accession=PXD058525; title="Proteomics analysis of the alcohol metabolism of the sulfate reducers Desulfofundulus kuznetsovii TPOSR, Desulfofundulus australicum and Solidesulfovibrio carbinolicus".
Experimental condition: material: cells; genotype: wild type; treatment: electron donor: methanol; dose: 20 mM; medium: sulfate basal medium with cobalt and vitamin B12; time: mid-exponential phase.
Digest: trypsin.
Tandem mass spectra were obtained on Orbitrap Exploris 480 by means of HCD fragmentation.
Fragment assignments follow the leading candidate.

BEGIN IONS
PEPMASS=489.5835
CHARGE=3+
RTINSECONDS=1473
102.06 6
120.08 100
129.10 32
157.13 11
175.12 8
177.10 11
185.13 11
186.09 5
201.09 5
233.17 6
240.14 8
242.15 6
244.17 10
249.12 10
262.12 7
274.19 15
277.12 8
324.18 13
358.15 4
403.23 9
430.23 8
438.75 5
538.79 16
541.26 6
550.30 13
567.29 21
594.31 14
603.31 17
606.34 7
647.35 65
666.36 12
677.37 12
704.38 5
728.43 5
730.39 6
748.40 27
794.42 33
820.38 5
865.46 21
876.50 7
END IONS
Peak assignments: 175.12 = y1; 274.19 = y2; 403.23 = y3; 550.30 = y4; 647.35 = y5; 324.18 = y5++; 748.40 = y6; 876.50 = y7; 438.75 = y7++; 538.79 = y9++; 603.31 = y10++; 262.12 = b3; 820.38 = b8; 730.39 = y6-H2O; 594.31 = y10-H2O++; 201.09 = int. EA; 249.12 = int. FE-CO; 277.12 = int. FE; 430.23 = int. AEKT; 102.06 = immonium E; 120.08 = immonium F
Leading candidate: GGFEAEKTPFEVR (prob. 99%)
PTMs: none; Explained intensity: 62%; Measured neutral mass: 1465.729 Da
Looks chimeric with: IAGAVGFSTR/2 at m/z 489.77, with 185.13 = b2; 242.15 = b3; 567.29 = y5; 666.36 = y6; 794.42 = y8; 865.46 = y9